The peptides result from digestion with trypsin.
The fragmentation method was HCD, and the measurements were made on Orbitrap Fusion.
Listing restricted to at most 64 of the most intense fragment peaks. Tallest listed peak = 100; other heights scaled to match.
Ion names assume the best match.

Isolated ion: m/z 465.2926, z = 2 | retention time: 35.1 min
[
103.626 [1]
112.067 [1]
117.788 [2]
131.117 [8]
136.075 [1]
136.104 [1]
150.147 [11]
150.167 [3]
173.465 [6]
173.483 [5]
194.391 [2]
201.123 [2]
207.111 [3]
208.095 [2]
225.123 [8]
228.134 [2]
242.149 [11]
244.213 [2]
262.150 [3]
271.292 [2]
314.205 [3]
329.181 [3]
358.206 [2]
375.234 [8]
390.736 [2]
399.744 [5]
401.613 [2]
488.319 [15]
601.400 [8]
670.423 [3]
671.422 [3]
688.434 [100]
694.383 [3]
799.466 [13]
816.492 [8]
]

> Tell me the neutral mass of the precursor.
The expression (m/z − 1.00728) × 2 evaluates to 928.571 Da.

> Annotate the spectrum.
  262.150 y2 +SR
  375.234 y3 +L
  488.319 y4 +I
  601.400 y5 +L
  688.434 y6 +S
  816.492 y7 +Q
  242.149 b2 +LQ
  329.181 b3 +S
  358.206 y3-NH3
  670.423 y6-H2O
  799.466 y7-NH3
  399.744 y7-H2O^2+
  225.123 b2-NH3
  201.123 SL internal
  314.205 SLI internal

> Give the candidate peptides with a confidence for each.
LQSLILSR (confident, 99%)

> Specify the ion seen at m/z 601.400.
Peak at m/z 601.400, assigned y5: the last 5 residues (LILSR), charge 1+.